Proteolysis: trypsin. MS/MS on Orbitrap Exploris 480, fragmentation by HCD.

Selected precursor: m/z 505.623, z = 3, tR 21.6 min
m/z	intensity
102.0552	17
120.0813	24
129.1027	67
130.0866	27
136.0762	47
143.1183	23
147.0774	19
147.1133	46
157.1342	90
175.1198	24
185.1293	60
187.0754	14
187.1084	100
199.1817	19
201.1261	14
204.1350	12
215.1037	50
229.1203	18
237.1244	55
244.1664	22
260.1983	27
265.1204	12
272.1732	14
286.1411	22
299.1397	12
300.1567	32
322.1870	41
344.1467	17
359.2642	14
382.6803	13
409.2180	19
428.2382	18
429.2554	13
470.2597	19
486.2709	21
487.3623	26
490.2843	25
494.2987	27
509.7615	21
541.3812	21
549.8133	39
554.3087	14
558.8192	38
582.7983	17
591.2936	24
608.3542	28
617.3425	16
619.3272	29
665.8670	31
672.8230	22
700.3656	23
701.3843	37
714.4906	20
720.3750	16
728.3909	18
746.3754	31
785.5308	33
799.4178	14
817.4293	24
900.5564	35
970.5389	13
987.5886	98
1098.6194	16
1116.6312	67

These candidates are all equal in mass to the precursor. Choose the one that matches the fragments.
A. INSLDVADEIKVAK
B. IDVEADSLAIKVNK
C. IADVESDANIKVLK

The answer is C.

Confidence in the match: 99%
Fragment annotation: imm E 102.0552 | y1-H2O 129.1027 | y1-NH3 130.0866 | y1 147.1133 | a2 157.1342 | b2 185.1293 | int(DV-CO) 187.1084 | int(VE-CO) 201.1261 | int(DV) 215.1037 | int(VE) 229.1203 | y2 260.1983 | int(ADV) 286.1411 | b3 300.1567 | int(DVE) 344.1467 | y3 359.2642 | y4 487.3623 | y9²⁺ 494.2987 | y10-H2O²⁺ 549.8133 | y10²⁺ 558.8192 | y11²⁺ 608.3542 | b12-H2O²⁺ 619.3272 | y12²⁺ 665.8670 | y13²⁺ 701.3843 | y6 714.4906 | y7 785.5308 | y8 900.5564 | y9 987.5886 | y10-H2O 1098.6194 | y10 1116.6312
Apparently also in the isolation window: SKGNVVDPTEMIAR [z=3] - y1 175.1198 | b5 486.2709 | y4 490.2843 | b7 700.3656 | y6 720.3750 | y7 817.4293